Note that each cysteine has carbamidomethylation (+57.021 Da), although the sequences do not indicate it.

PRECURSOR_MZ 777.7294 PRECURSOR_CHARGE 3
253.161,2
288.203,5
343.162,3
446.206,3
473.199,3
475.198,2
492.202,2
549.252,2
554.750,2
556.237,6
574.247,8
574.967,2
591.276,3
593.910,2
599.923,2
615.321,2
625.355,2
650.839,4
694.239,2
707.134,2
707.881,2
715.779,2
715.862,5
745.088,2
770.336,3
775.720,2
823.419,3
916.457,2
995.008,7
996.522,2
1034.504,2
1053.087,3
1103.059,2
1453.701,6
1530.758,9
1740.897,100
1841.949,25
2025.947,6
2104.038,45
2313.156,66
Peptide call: QVDFTPLTEALSNCVRPDIR
Probability correct: 0.90
Modified residues: only the fixed ones; Molecular formula: C100H163N29O33S; Calculated monoisotopic mass: 2330.1689 Da; Intensity explained: 64%; Bond coverage: 9 of 19
Peak annotations:
| m/z | ion |
|---|---|
| 288.203 | y2 |
| 343.162 | b3 |
| 473.199 | b4-NH3 |
| 475.198 | internal-LSNC |
| 574.247 | b5-NH3 |
| 591.276 | b5 |
| 615.321 | y10²⁺ |
| 625.355 | internal-PLTEAL |
| 650.839 | y11²⁺ |
| 916.457 | b16²⁺ |
| 995.008 | y17²⁺ |
| 1530.758 | y13 |
| 1740.897 | y15 |
| 1841.949 | y16 |
| 2025.947 | b18-H2O |
| 2104.038 | y18 |

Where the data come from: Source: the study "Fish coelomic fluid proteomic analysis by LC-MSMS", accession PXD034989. Enzyme: trypsin. Acquired on timsTOF Pro.